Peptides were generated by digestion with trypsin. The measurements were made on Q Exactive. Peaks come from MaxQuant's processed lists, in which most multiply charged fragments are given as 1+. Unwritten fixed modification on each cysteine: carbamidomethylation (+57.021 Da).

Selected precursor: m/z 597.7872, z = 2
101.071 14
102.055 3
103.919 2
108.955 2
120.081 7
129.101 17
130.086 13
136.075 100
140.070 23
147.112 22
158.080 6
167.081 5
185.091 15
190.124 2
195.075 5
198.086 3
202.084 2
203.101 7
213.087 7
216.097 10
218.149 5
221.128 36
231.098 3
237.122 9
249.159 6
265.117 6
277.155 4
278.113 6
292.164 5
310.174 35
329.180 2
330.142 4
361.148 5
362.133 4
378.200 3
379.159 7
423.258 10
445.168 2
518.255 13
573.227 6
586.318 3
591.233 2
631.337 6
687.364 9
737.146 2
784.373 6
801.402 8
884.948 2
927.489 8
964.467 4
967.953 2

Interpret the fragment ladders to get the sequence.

In neutral form, the 2+ precursor at m/z 597.7872 has a mass of 1193.560 Da.

Reading from the C-terminal end, the y series starts at water plus a proton (19.018):
y1 147.112: +128.094 = K
y2 310.174: +163.062 = Y
y3 423.258: +113.084 = L/I
y4 586.318: +163.060 = Y
y5 687.364: +101.046 = T
y6 801.402: +114.038 = N
y7 964.467: +163.065 = Y
Delta (MH+ - last y): 230.10 = a gap consistent with E + T, or M + V

Together the steps give {230.10}YNTYLYK, with each open stretch written as its mass. Mass does not tell L from I, so L stands for either.

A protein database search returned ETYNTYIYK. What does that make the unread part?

230.10: ET, 230.090 by calculation
Peptide mass: 1193.560 Da (calculated).

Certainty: 99%
Interpreted peaks: y1 at 147.112, y2 at 310.174, y3 at 423.258, y4 at 586.318, y5 at 687.364, y6 at 801.402, y7 at 964.467, b2 at 231.098, y1-18 at 129.101, y1-17 at 130.086, y2-18 at 292.164, y6-17 at 784.373, b2-18 at 213.087, b5-18 at 591.233, a1 at 102.055, a2 at 203.101, int(NT-18) at 198.086, int(NT) at 216.097, int(TY-28) at 237.122, int(YI-28) at 249.159, int(TY) at 265.117, int(YI) at 277.155, int(YN) at 278.113, int(TYN-18) at 361.148, int(TYI) at 378.200, int(TYN) at 379.159, imm. Y at 136.075